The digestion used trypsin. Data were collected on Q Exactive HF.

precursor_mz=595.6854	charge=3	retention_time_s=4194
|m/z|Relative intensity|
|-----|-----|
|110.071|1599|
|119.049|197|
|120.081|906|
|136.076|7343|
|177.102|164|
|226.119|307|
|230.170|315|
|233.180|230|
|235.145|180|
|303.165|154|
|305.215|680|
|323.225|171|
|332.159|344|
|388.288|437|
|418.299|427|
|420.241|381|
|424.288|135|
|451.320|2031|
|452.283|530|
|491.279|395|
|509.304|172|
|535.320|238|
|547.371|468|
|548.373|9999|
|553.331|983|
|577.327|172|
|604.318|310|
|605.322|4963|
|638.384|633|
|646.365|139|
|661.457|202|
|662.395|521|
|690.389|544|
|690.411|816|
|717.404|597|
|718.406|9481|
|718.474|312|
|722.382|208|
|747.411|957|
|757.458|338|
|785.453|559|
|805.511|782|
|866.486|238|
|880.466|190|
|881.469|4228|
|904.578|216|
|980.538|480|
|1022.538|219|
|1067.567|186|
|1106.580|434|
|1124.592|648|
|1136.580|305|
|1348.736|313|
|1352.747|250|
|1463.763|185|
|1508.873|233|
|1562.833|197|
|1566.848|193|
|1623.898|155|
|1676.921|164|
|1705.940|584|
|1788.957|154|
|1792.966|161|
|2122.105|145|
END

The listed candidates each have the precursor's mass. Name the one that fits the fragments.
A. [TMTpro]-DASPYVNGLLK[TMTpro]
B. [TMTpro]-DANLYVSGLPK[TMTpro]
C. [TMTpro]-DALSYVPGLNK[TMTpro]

Choice B, [TMTpro]-DANLYVSGLPK[TMTpro]. Matched b and y fragment ions: 3 for A, 14 for B and 3 for C.

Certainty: 0.99
Ion assignments:
y1	451.32
y2	548.37
y3	661.46
y4	718.47
y5	805.51
y6	904.58
b1	420.24
b2	491.28
b3	605.32
b4	718.41
b5	881.47
b6	980.54
b7	1067.57
b8	1124.59
b8-H2O	1106.58
a3	577.33
a4	690.41
immonium Y	136.08
cleaved tag	305.22